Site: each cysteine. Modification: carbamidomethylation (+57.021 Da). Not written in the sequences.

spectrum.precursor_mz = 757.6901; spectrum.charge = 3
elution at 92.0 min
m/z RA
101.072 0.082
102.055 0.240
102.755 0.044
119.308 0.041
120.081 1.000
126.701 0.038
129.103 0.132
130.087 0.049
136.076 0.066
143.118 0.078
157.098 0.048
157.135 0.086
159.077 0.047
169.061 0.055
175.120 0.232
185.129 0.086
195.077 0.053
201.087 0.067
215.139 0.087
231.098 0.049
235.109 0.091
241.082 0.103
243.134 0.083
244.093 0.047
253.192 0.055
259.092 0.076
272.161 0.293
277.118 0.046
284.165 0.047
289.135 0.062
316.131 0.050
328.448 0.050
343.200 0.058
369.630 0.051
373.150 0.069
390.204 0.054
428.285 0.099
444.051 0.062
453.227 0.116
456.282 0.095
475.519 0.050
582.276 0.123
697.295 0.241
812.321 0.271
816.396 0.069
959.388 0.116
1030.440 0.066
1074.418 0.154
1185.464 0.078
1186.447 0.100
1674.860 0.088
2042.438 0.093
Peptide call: TGLLALEEEIQDFDDEFMR
Match confidence: confident, 99%
Chemical formula: C99H151N23O36S
Matched intensity: 69%
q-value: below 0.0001
Protein match: Motility protein A (motA, Q56331)
Neutral mass: 2270.048 Da
Matched peaks: 175.120 -> y1, 453.227 -> y3, 582.276 -> y4, 697.295 -> y5, 812.321 -> y6, 959.388 -> y7, 1074.418 -> y8, 159.077 -> b2, 272.161 -> b3, 456.282 -> b5, 289.135 -> y2-17, 1185.464 -> y9-17, 428.285 -> a5, 157.135 -> internal LA-28, 185.129 -> internal LA, 215.139 -> internal LE-28, 231.098 -> internal EE-28, 241.082 -> internal EE-18, 243.134 -> internal LE, 244.093 -> internal QD, 259.092 -> internal EE, 277.118 -> internal EF, 101.072 -> imm Q, 102.055 -> imm E, 120.081 -> imm F

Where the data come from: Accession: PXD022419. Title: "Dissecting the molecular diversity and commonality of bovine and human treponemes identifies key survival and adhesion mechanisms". Experimental condition: material: cell pellet. Protein cleavage by trypsin. Instrument used: Q Exactive.